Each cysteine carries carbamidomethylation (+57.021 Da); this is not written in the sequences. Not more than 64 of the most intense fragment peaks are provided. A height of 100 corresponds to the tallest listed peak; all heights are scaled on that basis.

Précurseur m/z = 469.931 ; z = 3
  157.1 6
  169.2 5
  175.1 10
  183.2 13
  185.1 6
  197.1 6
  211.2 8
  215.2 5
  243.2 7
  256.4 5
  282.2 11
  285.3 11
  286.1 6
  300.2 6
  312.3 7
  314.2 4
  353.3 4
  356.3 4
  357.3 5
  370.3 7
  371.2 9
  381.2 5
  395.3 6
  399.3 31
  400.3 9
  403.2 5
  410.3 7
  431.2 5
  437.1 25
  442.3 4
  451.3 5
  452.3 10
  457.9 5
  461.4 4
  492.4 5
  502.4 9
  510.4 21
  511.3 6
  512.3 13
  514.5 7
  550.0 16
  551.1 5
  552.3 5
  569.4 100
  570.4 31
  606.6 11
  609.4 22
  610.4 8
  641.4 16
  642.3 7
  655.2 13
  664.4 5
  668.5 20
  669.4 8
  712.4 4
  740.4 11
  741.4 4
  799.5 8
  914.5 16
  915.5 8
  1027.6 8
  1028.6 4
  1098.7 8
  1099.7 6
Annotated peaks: {"169.2": "a2", "175.1": "y1", "197.1": "b2", "282.2": "a3", "285.3": "y5²⁺", "312.3": "y2", "353.3": "a4", "399.3": "y3", "437.1": "y12³⁺", "457.9": "y8²⁺", "512.3": "y4", "514.5": "y9²⁺", "550.0": "y10²⁺", "569.4": "y5", "570.4": "y5+i", "606.6": "y11²⁺", "609.4": "b6", "610.4": "b6+i", "655.2": "y12²⁺", "668.5": "y6", "669.4": "y6+i", "740.4": "b7", "741.4": "b7+i", "799.5": "y7", "914.5": "y8", "915.5": "y8+i", "1027.6": "y9", "1028.6": "y9+i", "1098.7": "y10", "1099.7": "y10+i"}
Candidates:
1. VPLALDMVGLSHR - confident, 99%
Mods: none; Calculated monoisotopic mass: 1406.7704 Da; Share of listed intensity explained: 65%; Bonds covered: 12 of 12; Precursor neutral mass: 1406.771 Da

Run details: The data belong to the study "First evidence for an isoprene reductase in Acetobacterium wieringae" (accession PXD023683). Sample details: organism: enrichment culture (Acetobacterium wieringae and Comamonas sp.); material: cells; medium: H2/bicarbonate minimal medium; treatment: isoprene; time: 10 days. Protease for the digest: trypsin. Spectra were acquired by HCD fragmentation; the instrument was Orbitrap Fusion Lumos. Expect fragment mass errors of up to 0.5 m/z.